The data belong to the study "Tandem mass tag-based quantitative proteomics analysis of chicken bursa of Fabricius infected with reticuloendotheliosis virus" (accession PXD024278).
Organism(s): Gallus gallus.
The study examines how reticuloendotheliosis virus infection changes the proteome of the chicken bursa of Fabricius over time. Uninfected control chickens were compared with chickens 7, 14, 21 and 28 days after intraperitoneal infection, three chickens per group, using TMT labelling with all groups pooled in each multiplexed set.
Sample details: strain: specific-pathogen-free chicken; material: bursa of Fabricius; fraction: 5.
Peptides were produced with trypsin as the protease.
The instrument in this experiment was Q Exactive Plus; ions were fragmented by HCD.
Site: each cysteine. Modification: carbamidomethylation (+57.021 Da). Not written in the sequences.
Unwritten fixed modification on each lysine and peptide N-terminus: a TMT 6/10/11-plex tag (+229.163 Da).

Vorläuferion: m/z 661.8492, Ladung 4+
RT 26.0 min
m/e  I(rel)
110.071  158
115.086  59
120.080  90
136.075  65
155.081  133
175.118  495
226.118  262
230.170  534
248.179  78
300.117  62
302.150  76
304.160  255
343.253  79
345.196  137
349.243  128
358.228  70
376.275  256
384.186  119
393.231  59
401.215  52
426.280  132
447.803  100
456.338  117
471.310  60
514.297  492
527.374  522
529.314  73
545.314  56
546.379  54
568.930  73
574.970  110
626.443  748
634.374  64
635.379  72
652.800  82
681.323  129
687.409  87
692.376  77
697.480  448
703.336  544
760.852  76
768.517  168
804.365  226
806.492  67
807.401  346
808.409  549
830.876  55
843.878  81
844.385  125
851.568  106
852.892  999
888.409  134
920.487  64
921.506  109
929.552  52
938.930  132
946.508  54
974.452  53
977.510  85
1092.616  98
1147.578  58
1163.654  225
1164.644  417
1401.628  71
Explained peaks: 175.118 -> y1, 304.160 -> y2, 703.336 -> y11^2+, 760.852 -> y12^2+, 804.365 -> y13^2+, 852.892 -> y14^2+, 568.930 -> y14^3+, 888.409 -> y15^2+, 938.930 -> y16^2+, 974.452 -> y17^2+, 343.253 -> b1, 456.338 -> b2, 527.374 -> b3, 626.443 -> b4, 697.480 -> b5, 768.517 -> b6, 844.385 -> y14-NH3^2+, 300.117 -> internal-PSD, 120.080 -> imm F, 230.170 -> cleaved tag
Leading candidate: LLAVAATAPSDTPNREEVFEER 99%
Mods: only the fixed ones
Precursor mass error: -1.1 ppm
Matched intensity: 51%
Protein: Vinculin (VCL, P12003)
Residues: 608-629
Order not fixed by the main ion series: T12-E20